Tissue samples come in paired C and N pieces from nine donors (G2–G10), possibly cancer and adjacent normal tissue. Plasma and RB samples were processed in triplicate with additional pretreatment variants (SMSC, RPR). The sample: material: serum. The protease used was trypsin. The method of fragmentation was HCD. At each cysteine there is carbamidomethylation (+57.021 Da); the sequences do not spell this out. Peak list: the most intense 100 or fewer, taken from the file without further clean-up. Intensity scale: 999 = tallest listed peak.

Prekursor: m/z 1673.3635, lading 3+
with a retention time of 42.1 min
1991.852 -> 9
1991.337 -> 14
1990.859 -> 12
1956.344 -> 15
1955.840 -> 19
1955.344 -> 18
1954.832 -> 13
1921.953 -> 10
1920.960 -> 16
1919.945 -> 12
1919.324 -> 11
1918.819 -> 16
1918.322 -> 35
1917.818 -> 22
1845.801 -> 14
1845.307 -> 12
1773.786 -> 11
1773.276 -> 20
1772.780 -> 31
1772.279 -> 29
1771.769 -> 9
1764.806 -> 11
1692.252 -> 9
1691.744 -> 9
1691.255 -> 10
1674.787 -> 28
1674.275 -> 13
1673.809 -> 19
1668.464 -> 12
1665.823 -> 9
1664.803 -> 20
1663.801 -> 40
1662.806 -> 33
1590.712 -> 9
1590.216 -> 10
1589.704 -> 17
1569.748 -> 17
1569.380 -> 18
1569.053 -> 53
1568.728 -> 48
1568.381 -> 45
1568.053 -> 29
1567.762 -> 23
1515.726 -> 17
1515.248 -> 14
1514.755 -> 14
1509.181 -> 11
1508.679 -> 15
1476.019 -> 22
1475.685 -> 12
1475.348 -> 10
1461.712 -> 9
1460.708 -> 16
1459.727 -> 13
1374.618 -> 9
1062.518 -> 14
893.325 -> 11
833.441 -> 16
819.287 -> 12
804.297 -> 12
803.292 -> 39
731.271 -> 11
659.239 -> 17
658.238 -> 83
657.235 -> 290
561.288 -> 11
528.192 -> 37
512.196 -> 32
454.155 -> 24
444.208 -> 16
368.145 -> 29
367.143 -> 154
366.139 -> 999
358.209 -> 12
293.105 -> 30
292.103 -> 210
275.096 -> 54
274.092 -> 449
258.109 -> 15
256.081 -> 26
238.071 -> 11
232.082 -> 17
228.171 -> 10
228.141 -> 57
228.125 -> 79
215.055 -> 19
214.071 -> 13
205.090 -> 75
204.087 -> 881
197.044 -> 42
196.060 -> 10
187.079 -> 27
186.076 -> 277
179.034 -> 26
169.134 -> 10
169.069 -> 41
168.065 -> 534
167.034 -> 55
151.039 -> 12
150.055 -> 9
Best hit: unknown